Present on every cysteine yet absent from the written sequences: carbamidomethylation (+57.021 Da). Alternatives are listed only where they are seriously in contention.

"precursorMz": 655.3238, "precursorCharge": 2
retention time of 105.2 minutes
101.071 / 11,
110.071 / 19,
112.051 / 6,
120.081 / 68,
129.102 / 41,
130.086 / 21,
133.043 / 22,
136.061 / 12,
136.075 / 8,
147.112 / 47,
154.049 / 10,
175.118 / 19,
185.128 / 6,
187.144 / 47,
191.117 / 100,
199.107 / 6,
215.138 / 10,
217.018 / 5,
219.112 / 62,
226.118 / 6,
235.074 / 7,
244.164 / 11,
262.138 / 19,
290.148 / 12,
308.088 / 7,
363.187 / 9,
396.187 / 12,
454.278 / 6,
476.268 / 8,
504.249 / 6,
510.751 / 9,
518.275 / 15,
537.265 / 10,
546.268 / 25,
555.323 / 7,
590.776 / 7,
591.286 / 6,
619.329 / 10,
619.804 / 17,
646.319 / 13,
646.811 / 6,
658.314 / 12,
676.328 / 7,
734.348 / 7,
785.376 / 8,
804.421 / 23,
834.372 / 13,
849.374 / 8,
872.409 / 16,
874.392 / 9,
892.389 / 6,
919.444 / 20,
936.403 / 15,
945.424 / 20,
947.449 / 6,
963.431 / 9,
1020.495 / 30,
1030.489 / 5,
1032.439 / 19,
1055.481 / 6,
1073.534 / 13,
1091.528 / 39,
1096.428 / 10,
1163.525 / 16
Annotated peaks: 120.081: immonium F, 129.102: y1-H2O, 130.086: y1-NH3, 147.112: y1, 187.144: int LT-CO, 191.117: a2, 215.138: int LT, 219.112: b2, 262.138: y2, 290.148: b3, 363.187: y3, 476.268: y4, 510.751: y9++, 537.265: y10-H2O++, 546.268: y10++, 619.804: y11++, 646.319: precursor-H2O++, 646.811: precursor-NH3++, 804.421: y7, 834.372: b8, 919.444: y8, 947.449: b9, 1020.495: y9, 1030.489: b10-H2O, 1091.528: y10, 1163.525: b11
Candidates:
* AFATDGRDLTDK, 99%
Modified residues: none | Calculated monoisotopic mass: 1308.6310 Da | Explained intensity: 63% | Residues the ladder does not order: G6-D8

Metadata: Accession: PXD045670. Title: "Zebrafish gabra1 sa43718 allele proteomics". The sample under study is from Danio rerio. Sample conditions: material: whole brain homogenate. Proteins were proteolysed with trypsin. The mass spectrometer used for acquisition was Q Exactive.